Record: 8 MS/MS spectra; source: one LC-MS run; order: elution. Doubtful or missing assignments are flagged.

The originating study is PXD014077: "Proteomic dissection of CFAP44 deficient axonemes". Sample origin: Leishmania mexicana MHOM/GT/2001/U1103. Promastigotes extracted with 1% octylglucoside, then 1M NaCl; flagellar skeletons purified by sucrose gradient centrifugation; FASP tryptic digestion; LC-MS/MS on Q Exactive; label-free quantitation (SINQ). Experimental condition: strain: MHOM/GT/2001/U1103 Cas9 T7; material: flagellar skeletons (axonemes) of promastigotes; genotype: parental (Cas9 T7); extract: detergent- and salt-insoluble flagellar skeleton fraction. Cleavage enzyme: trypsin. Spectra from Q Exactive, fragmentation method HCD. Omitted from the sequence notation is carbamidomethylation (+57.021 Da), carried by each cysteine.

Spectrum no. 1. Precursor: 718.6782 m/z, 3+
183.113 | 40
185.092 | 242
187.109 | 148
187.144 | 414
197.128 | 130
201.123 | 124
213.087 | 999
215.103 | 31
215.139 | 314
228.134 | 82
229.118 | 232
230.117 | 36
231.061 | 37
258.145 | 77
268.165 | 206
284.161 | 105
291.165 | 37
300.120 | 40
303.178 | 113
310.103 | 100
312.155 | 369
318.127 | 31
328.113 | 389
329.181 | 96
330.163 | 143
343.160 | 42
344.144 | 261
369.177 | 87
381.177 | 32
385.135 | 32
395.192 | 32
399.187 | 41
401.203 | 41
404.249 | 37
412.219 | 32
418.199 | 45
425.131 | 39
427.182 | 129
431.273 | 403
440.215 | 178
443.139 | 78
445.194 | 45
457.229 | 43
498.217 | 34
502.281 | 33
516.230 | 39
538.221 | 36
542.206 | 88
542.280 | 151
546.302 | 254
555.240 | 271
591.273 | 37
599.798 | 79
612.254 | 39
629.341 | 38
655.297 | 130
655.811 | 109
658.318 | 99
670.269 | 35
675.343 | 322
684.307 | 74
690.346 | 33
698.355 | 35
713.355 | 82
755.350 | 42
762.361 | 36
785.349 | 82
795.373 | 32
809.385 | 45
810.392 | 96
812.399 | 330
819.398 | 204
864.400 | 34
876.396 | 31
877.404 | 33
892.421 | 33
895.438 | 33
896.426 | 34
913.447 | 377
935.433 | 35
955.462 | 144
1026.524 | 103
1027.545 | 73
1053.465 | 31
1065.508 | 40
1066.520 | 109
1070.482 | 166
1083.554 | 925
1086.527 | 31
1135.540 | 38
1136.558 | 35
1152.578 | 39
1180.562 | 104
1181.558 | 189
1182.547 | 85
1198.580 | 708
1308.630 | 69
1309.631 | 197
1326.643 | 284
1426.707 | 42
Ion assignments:
| m/z | ion |
|---|---|
| 431.273 | y3 +RQK |
| 546.302 | y4 +D |
| 675.343 | y5 +E |
| 812.399 | y6 +H |
| 913.447 | y7 +T |
| 457.229 | y7^2+ |
| 1026.524 | y8 +I |
| 1083.554 | y9 +G |
| 542.280 | y9^2+ |
| 1198.580 | y10 +N(+0.98) |
| 599.798 | y10^2+ |
| 1326.643 | y11 +Q |
| 713.355 | y12^2+ +V |
| 819.398 | y14^2+ +PD |
| 401.203 | b4 |
| 516.230 | b5 +D |
| 258.145 | y2-17 |
| 658.318 | y5-17 |
| 795.373 | y6-17 |
| 895.438 | y7-18 |
| 896.426 | y7-17 |
| 1066.520 | y9-17 |
| 1180.562 | y10-18 |
| 1181.558 | y10-17 |
| 1308.630 | y11-18 |
| 762.361 | y13-17^2+ |
| 810.392 | y14-18^2+ |
| 268.165 | b3-18 |
| 498.217 | b5-18 |
| 185.092 | int. DP-28 |
| 187.109 | int. DV-28 |
| 187.144 | int. TL-28 |
| 197.128 | int. TL-18 |
| 201.123 | int. LD-28 |
| 213.087 | int. DP |
| 215.103 | int. DV |
| 215.139 | int. TL |
| 228.134 | int. VQ |
| 229.118 | int. LD |
| 231.061 | int. DD |
| 312.155 | int. PDV |
| 328.113 | int. DDP |
| 330.163 | int. TLD |
| 343.160 | int. DVQ |
| 344.144 | int. LDD |
| 427.182 | int. DPDV |
| 440.215 | int. PDVQ |
| 443.139 | int. DDPD |
| 445.194 | int. TLDD |
| 555.240 | int. PDVQN(+0.98) |
| 1309.631 | y11-18 isotope |
Candidate sequences:
  ATLDDPDVQN(+0.98)GITHEDRQK picked at isotope +1 [90%]

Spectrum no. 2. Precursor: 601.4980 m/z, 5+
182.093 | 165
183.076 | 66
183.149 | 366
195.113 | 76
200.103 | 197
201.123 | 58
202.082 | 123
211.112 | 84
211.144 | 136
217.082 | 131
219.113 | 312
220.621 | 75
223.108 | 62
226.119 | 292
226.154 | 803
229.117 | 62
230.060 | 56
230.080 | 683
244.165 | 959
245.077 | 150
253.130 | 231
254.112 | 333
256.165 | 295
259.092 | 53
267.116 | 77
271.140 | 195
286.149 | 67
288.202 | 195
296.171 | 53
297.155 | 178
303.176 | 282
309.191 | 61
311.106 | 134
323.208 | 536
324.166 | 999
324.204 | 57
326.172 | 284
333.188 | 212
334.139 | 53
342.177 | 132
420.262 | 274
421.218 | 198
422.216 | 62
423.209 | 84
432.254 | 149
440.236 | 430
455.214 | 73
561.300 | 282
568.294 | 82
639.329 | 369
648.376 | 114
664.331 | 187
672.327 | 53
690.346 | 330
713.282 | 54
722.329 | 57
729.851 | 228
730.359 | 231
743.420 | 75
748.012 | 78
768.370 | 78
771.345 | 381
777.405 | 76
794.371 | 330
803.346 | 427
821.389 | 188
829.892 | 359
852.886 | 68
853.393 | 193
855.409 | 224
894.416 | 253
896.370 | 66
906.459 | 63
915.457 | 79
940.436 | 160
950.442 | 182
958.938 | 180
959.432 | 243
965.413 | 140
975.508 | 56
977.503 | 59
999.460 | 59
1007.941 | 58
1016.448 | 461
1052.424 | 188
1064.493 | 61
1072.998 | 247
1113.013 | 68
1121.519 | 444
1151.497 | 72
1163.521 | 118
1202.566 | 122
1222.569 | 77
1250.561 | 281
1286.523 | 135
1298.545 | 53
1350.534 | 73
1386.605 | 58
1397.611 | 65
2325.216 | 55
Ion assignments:
| m/z | ion |
|---|---|
| 303.176 | y2 +QR |
| 440.236 | y3 +H |
| 220.621 | y3^2+ |
| 568.294 | y4 +Q |
| 639.329 | y5 +A |
| 768.370 | y6 +E |
| 664.331 | y10^2+ |
| 729.851 | y11^2+ +M |
| 794.371 | y12^2+ +E |
| 829.892 | y13^2+ +A |
| 894.416 | y14^2+ +E |
| 958.938 | y15^2+ +E |
| 1016.448 | y16^2+ +D |
| 1072.998 | y17^2+ +L |
| 1121.519 | y18^2+ +P |
| 748.012 | y18^3+ |
| 855.409 | y21^3+ +PPK |
| 200.103 | b2 +QA |
| 271.140 | b3 +A |
| 342.177 | b4 +A |
| 286.149 | y2-17 |
| 423.209 | y3-17 |
| 821.389 | y13-17^2+ |
| 1007.941 | y16-17^2+ |
| 1064.493 | y17-17^2+ |
| 1113.013 | y18-17^2+ |
| 182.093 | b2-18 |
| 183.076 | b2-17 |
| 253.130 | b3-18 |
| 254.112 | b3-17 |
| 324.166 | b4-18 |
| 421.218 | b5-18 |
| 743.420 | b8-18 |
| 183.149 | int. PL-28 |
| 195.113 | int. PP |
| 201.123 | int. LD-28 |
| 211.144 | int. PL |
| 217.082 | int. DE-28 |
| 226.154 | int. PK |
| 229.117 | int. LD |
| 245.077 | int. DE |
| 259.092 | int. EE |
| 323.208 | int. PPK |
| 326.172 | int. PLD |
| 420.262 | int. PPPK |
| 455.214 | int. PLDE |
| 730.359 | y11^2+ isotope |
| 959.432 | y15^2+ isotope |
Candidate sequences:
  QAAAPPPKPLDEEAEMQRQFEAQHQR picked at isotope +1 [99%]

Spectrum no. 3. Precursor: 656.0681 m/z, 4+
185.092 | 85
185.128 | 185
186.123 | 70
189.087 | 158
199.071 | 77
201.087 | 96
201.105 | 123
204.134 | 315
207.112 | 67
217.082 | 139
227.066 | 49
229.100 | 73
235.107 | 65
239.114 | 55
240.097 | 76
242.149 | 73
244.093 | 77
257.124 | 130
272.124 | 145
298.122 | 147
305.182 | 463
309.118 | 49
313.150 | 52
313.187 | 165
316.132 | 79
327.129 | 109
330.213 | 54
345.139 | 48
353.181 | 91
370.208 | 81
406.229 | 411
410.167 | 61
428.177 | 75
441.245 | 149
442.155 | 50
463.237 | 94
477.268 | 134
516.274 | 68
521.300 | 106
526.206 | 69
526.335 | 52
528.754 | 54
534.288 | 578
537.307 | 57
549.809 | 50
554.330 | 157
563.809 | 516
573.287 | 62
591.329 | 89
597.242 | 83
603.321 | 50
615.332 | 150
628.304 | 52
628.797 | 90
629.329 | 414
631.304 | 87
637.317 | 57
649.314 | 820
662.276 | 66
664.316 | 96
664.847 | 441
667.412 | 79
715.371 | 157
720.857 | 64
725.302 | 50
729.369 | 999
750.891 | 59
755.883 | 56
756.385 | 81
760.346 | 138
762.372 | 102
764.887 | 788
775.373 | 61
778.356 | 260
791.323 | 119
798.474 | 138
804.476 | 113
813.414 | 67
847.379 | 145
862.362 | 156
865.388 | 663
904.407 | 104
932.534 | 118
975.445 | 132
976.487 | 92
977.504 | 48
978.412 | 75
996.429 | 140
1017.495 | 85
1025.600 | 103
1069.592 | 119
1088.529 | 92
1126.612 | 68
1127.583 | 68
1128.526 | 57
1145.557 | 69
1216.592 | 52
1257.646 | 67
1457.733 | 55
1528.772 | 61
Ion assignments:
| m/z | ion |
|---|---|
| 204.134 | y2 +GK |
| 305.182 | y3 +T |
| 406.229 | y4 +T |
| 477.268 | y5 +A |
| 534.288 | y6 +G |
| 649.314 | y7 +N(+0.98) |
| 778.356 | y8 +E |
| 865.388 | y9 +S |
| 996.429 | y10 +M |
| 185.128 | b2 +AL |
| 313.187 | b3 +Q |
| 441.245 | b4 +Q |
| 554.330 | b5 +L |
| 667.412 | b6 +L |
| 804.476 | b7 +H |
| 932.534 | b8 +Q |
| 1069.592 | b9 +H |
| 1126.612 | b10 +G |
| 563.809 | b10^2+ |
| 1257.646 | b11 +M |
| 629.329 | b11^2+ |
| 664.847 | b12^2+ +A |
| 1457.733 | b13 +E |
| 729.369 | b13^2+ |
| 1528.772 | b14 +A |
| 764.887 | b14^2+ |
| 813.414 | b15^2+ +P |
| 186.123 | y2-18 |
| 516.274 | y6-18 |
| 631.304 | y7-18 |
| 760.346 | y8-18 |
| 847.379 | y9-18 |
| 978.412 | y10-18 |
| 537.307 | b5-17 |
| 720.857 | b13-17^2+ |
| 755.883 | b14-18^2+ |
| 526.335 | a5 |
| 189.087 | int. SE-28 |
| 199.071 | int. SE-18 |
| 201.087 | int. AE |
| 201.105 | int. PM-28 |
| 217.082 | int. SE |
| 229.100 | int. PM |
| 242.149 | int. LQ |
| 244.093 | int. N(+0.98)GA |
| 257.124 | int. QQ |
| 272.124 | int. AEA |
| 298.122 | int. PMS-18 |
| 316.132 | int. PMS |
| 345.139 | int. N(+0.98)GAT |
| 370.208 | int. LQQ |
| 756.385 | b14-18^2+ isotope |
Candidate sequences:
  ALQQLLHQHGMAEAPMSEN(+0.98)GATTGK [99%]

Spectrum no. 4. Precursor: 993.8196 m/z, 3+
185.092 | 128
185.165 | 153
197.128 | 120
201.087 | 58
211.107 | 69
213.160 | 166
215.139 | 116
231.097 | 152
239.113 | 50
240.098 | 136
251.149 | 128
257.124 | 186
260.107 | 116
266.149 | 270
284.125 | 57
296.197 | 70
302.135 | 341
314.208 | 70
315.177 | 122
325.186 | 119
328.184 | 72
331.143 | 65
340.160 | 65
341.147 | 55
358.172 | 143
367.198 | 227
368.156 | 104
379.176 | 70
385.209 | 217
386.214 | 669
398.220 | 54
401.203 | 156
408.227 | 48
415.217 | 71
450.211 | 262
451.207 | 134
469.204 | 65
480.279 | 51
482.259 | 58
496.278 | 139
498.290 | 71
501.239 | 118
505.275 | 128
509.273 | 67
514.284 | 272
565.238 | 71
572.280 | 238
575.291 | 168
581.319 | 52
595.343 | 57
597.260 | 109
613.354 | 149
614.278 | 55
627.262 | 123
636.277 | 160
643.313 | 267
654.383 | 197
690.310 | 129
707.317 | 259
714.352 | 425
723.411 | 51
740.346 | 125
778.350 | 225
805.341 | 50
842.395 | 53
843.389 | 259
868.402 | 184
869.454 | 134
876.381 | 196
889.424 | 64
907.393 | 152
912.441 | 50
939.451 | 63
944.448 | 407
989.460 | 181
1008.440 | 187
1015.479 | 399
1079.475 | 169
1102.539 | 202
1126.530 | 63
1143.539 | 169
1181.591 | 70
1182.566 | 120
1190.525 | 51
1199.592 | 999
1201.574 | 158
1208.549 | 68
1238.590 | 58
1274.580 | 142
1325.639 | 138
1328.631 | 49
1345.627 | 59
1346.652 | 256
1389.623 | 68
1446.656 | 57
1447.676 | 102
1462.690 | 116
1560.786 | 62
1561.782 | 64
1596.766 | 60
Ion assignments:
| m/z | ion |
|---|---|
| 379.176 | y3 +GM(+15.99)R |
| 450.211 | y4 +A |
| 565.238 | y5 +D |
| 636.277 | y6 +A |
| 707.317 | y7 +A |
| 778.350 | y8 +A |
| 907.393 | y9 +E |
| 1008.440 | y10 +T |
| 1079.475 | y11 +A |
| 213.160 | b2 +VL |
| 314.208 | b3 +T |
| 514.284 | b5 +EA |
| 613.354 | b6 +V |
| 315.177 | y3-64 |
| 386.214 | y4-64 |
| 501.239 | y5-64 |
| 572.280 | y6-64 |
| 643.313 | y7-64 |
| 714.352 | y8-64 |
| 843.389 | y9-64 |
| 944.448 | y10-64 |
| 1015.479 | y11-64 |
| 1143.539 | y12-64 |
| 1274.580 | y13-64 |
| 1446.656 | y15-64 |
| 296.197 | b3-18 |
| 496.278 | b5-18 |
| 595.343 | b6-18 |
| 723.411 | b7-18 |
| 185.165 | a2 |
Candidate sequences:
  VLTEAVQQTQQQLTAMQATEAAADAGM(+15.99)R picked at isotope +2 [85%]
  something unlisted [15%]

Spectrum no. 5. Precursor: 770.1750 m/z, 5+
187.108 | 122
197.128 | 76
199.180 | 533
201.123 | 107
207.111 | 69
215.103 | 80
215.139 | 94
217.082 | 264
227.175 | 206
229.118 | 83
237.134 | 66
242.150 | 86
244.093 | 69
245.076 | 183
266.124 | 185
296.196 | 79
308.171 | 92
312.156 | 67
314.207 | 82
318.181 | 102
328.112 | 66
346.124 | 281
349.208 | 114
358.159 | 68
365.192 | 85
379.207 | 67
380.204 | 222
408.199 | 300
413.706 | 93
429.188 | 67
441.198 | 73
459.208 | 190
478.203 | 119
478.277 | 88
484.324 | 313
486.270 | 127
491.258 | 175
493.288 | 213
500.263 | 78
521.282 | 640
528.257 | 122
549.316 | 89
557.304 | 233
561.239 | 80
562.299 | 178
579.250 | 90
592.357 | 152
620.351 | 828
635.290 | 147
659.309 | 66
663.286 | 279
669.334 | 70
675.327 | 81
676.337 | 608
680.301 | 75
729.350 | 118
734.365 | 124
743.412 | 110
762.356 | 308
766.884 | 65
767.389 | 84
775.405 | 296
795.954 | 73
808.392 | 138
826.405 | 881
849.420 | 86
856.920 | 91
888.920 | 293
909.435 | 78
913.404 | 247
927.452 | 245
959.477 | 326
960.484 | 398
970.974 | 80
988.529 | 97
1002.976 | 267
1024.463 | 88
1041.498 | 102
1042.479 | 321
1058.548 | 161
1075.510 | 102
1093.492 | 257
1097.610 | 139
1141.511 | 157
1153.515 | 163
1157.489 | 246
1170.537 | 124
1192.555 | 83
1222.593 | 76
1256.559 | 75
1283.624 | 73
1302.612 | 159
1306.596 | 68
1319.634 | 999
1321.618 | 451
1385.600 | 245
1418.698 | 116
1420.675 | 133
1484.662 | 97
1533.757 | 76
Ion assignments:
| m/z | ion |
|---|---|
| 349.208 | y3 +TTK |
| 486.270 | y4 +H |
| 557.304 | y5 +A |
| 729.350 | y7 +GD |
| 826.405 | y8 +P |
| 413.706 | y8^2+ |
| 927.452 | y9 +T |
| 1042.479 | y10 +D |
| 1170.537 | y11 +Q |
| 1283.624 | y12 +L |
| 408.199 | b5 |
| 521.282 | b6 +L |
| 620.351 | b7 +V |
| 766.884 | b15^2+ |
| 888.920 | b17^2+ +ED |
| 1002.976 | b19^2+ +ID |
| 808.392 | y8-18 |
| 909.435 | y9-18 |
| 1024.463 | y10-18 |
| 1153.515 | y11-17 |
| 380.204 | a5 |
| 493.288 | a6 |
| 592.357 | a7 |
| 244.093 | int. GDA |
| 266.124 | int. AGH |
| 296.196 | int. VLT-18 |
| 308.171 | int. GHL |
| 314.207 | int. VLT |
| 328.112 | int. TDE-18 |
| 346.124 | int. TDE |
| 358.159 | int. EDI |
| 379.207 | int. AGHL |
| 459.208 | int. LTDE |
| 478.203 | int. PGDAH |
| 579.250 | int. PGDAHT |
| 669.334 | int. PSRNVD |
| 767.389 | b15^2+ isotope |
Candidate sequences:
  AAAGHLVPM(+15.99)PSRNVDEDIDVLTDELQDTPGDAHTTK picked at isotope +2 [90%]

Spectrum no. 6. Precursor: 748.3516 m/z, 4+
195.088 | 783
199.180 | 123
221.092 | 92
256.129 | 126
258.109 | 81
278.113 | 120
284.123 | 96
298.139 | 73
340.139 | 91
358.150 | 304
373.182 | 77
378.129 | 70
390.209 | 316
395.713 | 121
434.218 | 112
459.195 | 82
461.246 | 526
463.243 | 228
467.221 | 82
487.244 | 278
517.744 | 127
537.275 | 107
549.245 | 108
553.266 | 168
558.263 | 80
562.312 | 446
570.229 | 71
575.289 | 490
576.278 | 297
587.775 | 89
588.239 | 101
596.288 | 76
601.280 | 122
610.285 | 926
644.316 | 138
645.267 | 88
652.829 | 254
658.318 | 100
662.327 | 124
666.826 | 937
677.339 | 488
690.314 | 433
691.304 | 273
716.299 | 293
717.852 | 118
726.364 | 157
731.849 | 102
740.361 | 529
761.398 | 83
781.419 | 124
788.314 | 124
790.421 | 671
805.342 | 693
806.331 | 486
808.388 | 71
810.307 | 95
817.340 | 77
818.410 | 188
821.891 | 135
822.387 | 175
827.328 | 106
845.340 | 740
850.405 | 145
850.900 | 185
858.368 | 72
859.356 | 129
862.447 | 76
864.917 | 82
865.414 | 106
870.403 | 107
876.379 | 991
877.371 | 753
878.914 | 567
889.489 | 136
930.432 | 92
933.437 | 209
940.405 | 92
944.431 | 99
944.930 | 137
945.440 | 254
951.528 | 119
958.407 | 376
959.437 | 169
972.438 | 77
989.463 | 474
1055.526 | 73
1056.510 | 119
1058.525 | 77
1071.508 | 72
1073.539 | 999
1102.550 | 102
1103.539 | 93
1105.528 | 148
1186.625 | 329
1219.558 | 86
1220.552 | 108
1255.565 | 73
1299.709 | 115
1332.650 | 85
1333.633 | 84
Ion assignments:
| m/z | ion |
|---|---|
| 390.209 | y4 |
| 461.246 | y5 +A |
| 575.289 | y6 +N |
| 690.314 | y7 +D |
| 805.342 | y8 +D |
| 876.379 | y9 +A |
| 989.463 | y10 +L |
| 1102.550 | y11 +L |
| 487.244 | b4 |
| 818.410 | b7 +PPH |
| 933.437 | b8 +D |
| 467.221 | b8^2+ |
| 517.744 | b9^2+ +T |
| 1105.528 | b10 +A |
| 553.266 | b10^2+ |
| 1219.558 | b11 +N |
| 610.285 | b11^2+ |
| 1332.650 | b12 +L |
| 666.826 | b12^2+ |
| 740.361 | b13^2+ +F |
| 821.891 | b14^2+ +Y |
| 850.405 | b15^2+ +G |
| 878.914 | b16^2+ +G |
| 944.431 | b17^2+ +M |
| 373.182 | y4-17 |
| 558.263 | y6-17 |
| 788.314 | y8-17 |
| 858.368 | y9-18 |
| 859.356 | y9-17 |
| 972.438 | y10-17 |
| 601.280 | b11-18^2+ |
| 658.318 | b12-17^2+ |
| 731.849 | b13-17^2+ |
| 870.403 | b16-17^2+ |
| 221.092 | int. YG |
| 278.113 | int. YGG |
| 822.387 | b14^2+ isotope |
| 850.900 | b15^2+ isotope |
| 944.930 | b17^2+ isotope |
| 945.440 | b17^2+ 2nd isotope |
| 1220.552 | b11 isotope |
Candidate sequences:
  GLCRPPHDTANLFYGGMLLADDNAGSAR picked at isotope +1 [65%]
  something unlisted [35%]

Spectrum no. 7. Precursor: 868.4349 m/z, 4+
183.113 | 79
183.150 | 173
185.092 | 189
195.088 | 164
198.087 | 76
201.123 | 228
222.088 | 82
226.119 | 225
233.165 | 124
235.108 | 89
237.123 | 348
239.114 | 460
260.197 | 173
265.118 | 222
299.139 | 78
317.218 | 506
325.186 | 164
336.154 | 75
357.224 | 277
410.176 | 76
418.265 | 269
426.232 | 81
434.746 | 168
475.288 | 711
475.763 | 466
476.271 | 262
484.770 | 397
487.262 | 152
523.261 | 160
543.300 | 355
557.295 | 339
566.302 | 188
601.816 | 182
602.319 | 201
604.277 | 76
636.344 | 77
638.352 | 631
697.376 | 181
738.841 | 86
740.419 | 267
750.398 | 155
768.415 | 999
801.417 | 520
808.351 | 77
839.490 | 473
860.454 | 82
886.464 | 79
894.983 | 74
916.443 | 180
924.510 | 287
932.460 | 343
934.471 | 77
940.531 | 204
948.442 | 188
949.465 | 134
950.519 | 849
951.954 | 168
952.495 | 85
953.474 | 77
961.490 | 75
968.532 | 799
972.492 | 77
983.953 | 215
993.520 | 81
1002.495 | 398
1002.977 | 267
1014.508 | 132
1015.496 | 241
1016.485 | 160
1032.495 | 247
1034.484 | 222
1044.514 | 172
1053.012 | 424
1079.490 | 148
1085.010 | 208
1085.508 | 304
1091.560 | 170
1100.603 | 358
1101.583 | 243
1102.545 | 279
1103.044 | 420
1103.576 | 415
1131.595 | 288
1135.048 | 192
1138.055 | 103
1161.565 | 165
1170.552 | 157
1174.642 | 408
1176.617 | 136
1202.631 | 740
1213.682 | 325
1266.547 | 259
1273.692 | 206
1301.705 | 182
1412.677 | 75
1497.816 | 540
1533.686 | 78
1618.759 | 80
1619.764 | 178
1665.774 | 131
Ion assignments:
| m/z | ion |
|---|---|
| 260.197 | y2 +LK |
| 317.218 | y3 +G |
| 418.265 | y4 +T |
| 475.288 | y5 +G |
| 638.352 | y6 +Y |
| 801.417 | y7 +Y |
| 932.460 | y8 +M |
| 1079.490 | y9 +M(+15.99) |
| 604.277 | y10^2+ +Q |
| 948.442 | y17^2+ |
| 983.953 | y18^2+ +A |
| 1034.484 | y19^2+ +T |
| 1085.010 | y20^2+ +T |
| 201.123 | b2 +SL |
| 357.224 | b3 +R |
| 543.300 | b4 +W |
| 697.376 | b6 +PG |
| 768.415 | b7 +A |
| 968.532 | b9 +VT |
| 484.770 | b9^2+ |
| 1131.595 | b10 +Y |
| 566.302 | b10^2+ |
| 1202.631 | b11 +A |
| 601.816 | b11^2+ |
| 1301.705 | b12 +V |
| 1015.496 | y9-64 |
| 1618.759 | y15-64 |
| 916.443 | y17-64^2+ |
| 1053.012 | y20-64^2+ |
| 183.113 | b2-18 |
| 750.398 | b7-18 |
| 950.519 | b9-18 |
| 475.763 | b9-18^2+ |
| 557.295 | b10-18^2+ |
| 740.419 | a7 |
| 940.531 | a9 |
| 1174.642 | a11 |
| 226.119 | int. PGA |
| 235.108 | int. YA |
| 237.123 | int. TY-28 |
| 265.118 | int. TY |
| 325.186 | int. PGAV |
| 336.154 | int. TYA |
| 426.232 | int. PGAVT |
| 602.319 | b11^2+ isotope |
| 1085.508 | y20^2+ isotope |
| 1619.764 | y15-64 isotope |
Candidate sequences:
  SLRWPGAVTYAVTTAGRPGASYQM(+15.99)MYYGTGLK picked at isotope +1 [95%]
  SLRWPGAVTYAVTTAGRPGASYQMM(+15.99)YYGTGLK picked at isotope +1 [5%]
Positional isomers that this scan does not fully resolve.

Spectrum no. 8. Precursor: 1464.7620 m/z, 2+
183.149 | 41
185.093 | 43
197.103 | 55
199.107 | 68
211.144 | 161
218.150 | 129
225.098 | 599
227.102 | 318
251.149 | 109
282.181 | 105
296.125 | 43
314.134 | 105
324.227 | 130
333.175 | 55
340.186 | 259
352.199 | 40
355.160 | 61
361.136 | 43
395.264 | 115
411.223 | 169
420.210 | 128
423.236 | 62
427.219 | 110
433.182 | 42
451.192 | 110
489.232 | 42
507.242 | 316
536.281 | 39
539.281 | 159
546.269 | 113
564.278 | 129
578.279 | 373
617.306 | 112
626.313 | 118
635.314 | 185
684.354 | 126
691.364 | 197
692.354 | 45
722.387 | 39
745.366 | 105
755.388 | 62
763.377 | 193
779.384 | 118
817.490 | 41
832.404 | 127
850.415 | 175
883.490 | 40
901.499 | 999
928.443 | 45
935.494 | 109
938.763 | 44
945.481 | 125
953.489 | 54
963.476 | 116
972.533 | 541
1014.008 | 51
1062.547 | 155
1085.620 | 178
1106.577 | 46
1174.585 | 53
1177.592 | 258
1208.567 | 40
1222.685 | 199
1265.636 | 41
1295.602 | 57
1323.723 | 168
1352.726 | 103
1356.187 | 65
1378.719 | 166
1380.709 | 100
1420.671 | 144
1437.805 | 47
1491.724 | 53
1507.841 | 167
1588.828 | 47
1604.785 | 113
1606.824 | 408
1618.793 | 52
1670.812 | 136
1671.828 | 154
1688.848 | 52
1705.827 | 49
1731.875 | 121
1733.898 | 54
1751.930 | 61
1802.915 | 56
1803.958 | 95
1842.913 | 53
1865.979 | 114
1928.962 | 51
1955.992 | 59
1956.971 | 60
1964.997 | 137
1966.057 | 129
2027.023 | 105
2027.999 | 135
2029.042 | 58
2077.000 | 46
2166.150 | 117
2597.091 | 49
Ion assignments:
| m/z | ion |
|---|---|
| 218.150 | y2 +AK |
| 333.175 | y3 +D |
| 420.210 | y4 +S |
| 507.242 | y5 +S |
| 578.279 | y6 +A |
| 691.364 | y7 +I |
| 901.499 | y9 +PL |
| 972.533 | y10 +A |
| 1085.620 | y11 +L |
| 1222.685 | y12 +H |
| 1323.723 | y13 +T |
| 1507.841 | y15 +AI |
| 1865.979 | y18 +DQD |
| 1964.997 | y19 +V |
| 225.098 | b2 +HS |
| 451.192 | b4 +PE |
| 564.278 | b5 +L |
| 635.314 | b6 +A |
| 763.377 | b7 +Q |
| 850.415 | b8 +S |
| 963.476 | b9 +I |
| 1062.547 | b10 +V |
| 1177.592 | b11 +D |
| 1420.671 | b13 +QD |
| 1491.724 | b14 +A |
| 1604.785 | b15 +I |
| 1705.827 | b16 +T |
| 1842.913 | b17 +H |
| 1955.992 | b18 +L |
| 2027.023 | b19 +A |
| 1014.008 | b19^2+ |
| 489.232 | y5-18 |
| 883.490 | y9-18 |
| 1733.898 | y17-17 |
| 433.182 | b4-18 |
| 546.269 | b5-18 |
| 617.306 | b6-18 |
| 745.366 | b7-18 |
| 832.404 | b8-18 |
| 945.481 | b9-18 |
| 197.103 | a2 |
| 536.281 | a5 |
| 935.494 | a9 |
| 183.149 | int. PL-28 |
| 185.093 | int. SP |
| 199.107 | int. PE-28 |
| 211.144 | int. PL |
| 227.102 | int. PE |
| 251.149 | int. HL |
| 282.181 | int. LAP |
| 296.125 | int. SPE-18 |
| 314.134 | int. SPE |
| 324.227 | int. PLI |
| 340.186 | int. PEL |
| 352.199 | int. ITH |
| 361.136 | int. ASSD |
| 395.264 | int. LAPL |
| 411.223 | int. PELA |
| 423.236 | int. AITH |
| 427.219 | int. SPEL |
| 539.281 | int. PELAQ |
| 626.313 | int. PELAQS |
Candidate sequences:
  HSPELAQSIVDQDAITHLAPLIASSDAK picked at isotope +1 [99%]